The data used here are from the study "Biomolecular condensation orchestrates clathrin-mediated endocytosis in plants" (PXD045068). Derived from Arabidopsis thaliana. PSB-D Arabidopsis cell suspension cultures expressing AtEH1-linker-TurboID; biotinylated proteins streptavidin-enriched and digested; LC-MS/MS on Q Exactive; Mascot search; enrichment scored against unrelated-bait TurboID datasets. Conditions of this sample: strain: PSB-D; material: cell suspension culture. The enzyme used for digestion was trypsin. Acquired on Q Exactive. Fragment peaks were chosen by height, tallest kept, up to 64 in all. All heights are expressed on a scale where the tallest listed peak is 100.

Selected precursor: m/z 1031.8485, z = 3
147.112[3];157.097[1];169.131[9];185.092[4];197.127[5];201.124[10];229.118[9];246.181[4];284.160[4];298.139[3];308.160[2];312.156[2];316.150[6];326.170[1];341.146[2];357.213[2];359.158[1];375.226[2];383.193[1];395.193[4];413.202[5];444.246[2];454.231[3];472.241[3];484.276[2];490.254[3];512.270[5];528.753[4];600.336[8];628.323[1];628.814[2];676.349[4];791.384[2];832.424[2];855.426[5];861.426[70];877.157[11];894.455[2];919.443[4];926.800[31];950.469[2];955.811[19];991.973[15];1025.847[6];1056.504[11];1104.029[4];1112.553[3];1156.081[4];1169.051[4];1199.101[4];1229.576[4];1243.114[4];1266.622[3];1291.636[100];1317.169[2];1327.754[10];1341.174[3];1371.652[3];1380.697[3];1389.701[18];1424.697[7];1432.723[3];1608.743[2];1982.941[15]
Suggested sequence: DLSPVPSSSLKPTWNLDSLHQDSVDEVK
Posterior probability: 99%
Runners-up: n/a
Chemical formula: C135H213N35O48 | Matched intensity: 70% | Measured neutral mass: 3092.524 Da | Order taken from the database: D1-L2, L10-K11, P12-L16, S18-L19, S23-V24
Fragment matches:
147.112[3] y1;157.097[1] SP-CO internal;169.131[9] n/a;185.092[4] SP internal;197.127[5] PV internal;201.124[10] a2;229.118[9] b2;246.181[4] y2;284.160[4] SPV internal;298.139[3] b3-H2O;308.160[2] n/a;312.156[2] n/a;316.150[6] b3;326.170[1] n/a;341.146[2] n/a;357.213[2] y3-H2O;359.158[1] PSSS internal;375.226[2] y3;383.193[1] n/a;395.193[4] b4-H2O;413.202[5] b4;444.246[2] n/a;454.231[3] n/a;472.241[3] y4-H2O;484.276[2] a5;490.254[3] y4;512.270[5] b5;528.753[4] y9++;600.336[8] PSSSLK internal;628.323[1] n/a;628.814[2] y11++;676.349[4] y6;791.384[2] y7;832.424[2] n/a;855.426[5] n/a;861.426[70] n/a;877.157[11] n/a;894.455[2] n/a;919.443[4] y8;926.800[31] y25+++;950.469[2] n/a;955.811[19] y26+++;991.973[15] y17++;1025.847[6] p-H2O+++;1056.504[11] y9;1104.029[4] n/a;1112.553[3] y19++;1156.081[4] y20++;1169.051[4] n/a;1199.101[4] n/a;1229.576[4] n/a;1243.114[4] y22++;1266.622[3] n/a;1291.636[100] y23++;1317.169[2] n/a;1327.754[10] n/a;1341.174[3] y24++;1371.652[3] y12;1380.697[3] y25-H2O++;1389.701[18] y25++;1424.697[7] b26++;1432.723[3] n/a;1608.743[2] n/a;1982.941[15] y17